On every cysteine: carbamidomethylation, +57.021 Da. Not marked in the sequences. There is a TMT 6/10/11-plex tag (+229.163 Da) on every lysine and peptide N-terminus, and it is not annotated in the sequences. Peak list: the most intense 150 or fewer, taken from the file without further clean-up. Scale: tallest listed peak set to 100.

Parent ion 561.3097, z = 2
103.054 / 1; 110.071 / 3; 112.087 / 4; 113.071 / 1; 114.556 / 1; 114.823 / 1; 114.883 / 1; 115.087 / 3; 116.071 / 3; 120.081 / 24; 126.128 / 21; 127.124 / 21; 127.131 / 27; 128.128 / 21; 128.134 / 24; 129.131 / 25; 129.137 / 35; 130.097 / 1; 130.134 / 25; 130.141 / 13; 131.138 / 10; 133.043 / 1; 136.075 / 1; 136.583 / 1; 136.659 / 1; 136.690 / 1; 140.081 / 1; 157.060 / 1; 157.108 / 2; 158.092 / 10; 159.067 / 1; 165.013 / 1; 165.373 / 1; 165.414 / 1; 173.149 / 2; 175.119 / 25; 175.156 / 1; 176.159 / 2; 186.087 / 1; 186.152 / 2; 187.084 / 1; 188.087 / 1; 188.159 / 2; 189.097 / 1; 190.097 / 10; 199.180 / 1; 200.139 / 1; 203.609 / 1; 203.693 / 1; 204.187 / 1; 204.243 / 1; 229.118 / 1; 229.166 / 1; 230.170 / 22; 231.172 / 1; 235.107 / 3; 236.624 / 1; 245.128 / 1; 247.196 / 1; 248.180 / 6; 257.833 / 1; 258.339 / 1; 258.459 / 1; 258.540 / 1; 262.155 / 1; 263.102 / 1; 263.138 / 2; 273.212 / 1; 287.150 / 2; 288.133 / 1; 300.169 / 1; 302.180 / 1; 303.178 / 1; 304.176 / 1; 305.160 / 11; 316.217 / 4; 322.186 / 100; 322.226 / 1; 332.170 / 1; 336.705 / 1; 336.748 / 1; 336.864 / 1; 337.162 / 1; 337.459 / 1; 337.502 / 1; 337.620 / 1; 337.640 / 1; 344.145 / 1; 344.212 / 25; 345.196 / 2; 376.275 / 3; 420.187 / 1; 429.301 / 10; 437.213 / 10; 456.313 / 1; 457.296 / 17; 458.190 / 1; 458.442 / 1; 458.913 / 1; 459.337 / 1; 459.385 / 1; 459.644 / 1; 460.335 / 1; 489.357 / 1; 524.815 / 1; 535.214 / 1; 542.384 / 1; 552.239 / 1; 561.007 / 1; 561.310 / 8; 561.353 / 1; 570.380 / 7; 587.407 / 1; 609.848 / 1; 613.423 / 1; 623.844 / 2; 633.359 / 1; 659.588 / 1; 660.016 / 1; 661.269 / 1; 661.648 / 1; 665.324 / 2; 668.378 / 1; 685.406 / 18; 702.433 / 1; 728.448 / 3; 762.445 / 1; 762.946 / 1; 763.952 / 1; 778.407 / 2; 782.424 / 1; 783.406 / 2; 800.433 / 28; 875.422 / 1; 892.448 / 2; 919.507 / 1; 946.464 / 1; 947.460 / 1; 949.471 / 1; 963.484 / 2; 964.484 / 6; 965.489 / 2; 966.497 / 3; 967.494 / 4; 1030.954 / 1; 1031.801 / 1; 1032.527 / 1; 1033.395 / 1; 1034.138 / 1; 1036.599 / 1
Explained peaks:
- y1 +R, 175.119
- y2 +F, 322.186
- y3 +D, 437.213
- y4 +D, 552.239
- y5 +L, 665.324
- y6 +I, 778.407
- b1 +N, 344.212
- b2 +I, 457.296
- b3 +L, 570.380
- b4 +D, 685.406
- b5 +D, 800.433
- y1-H2O, 157.108
- y1-NH3, 158.092
- y2-H2O, 304.176
- y2-NH3, 305.160
- y3-NH3, 420.187
- y4-NH3, 535.214
- b4-NH3, 668.378
- b5-H2O, 782.424
- b5-NH3, 783.406
- a1, 316.217
- a2, 429.301
- a3, 542.384
- precursor++, 561.310
- internal LD, 229.118
- internal DF-CO, 235.107
- internal DF, 263.102
- internal LDD, 344.145
- imm. R-NH3, 112.087
- imm. F, 120.081
- cleaved tag, 230.170
- tag reporter, 126.128
- tag reporter, 127.124
- tag reporter, 127.131
- tag reporter, 128.128
- tag reporter, 128.134
- tag reporter, 129.131
- tag reporter, 129.137
- tag reporter, 130.134
- tag reporter, 130.141
- tag reporter, 131.138
- cleaved tag M+1, 231.172
Candidate peptides:
1. NILDDFR	0.99
Elemental formula: C47[13C]4H81N12[15N]O15
Calculated mass: 1120.6080 Da
Residues whose order the peaks leave open: none

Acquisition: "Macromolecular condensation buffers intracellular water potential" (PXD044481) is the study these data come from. In terms of species, the sample is from Mus musculus. Conditions of this sample: material: primary lung fibroblasts; tmt channels: control, hypoosmotic, hyperosmotic, low temperature, high temperature (duplicates) mixed in one run. Proteolytic enzyme: trypsin. The peptide ions were fragmented by HCD; the mass spectrometer was Q Exactive.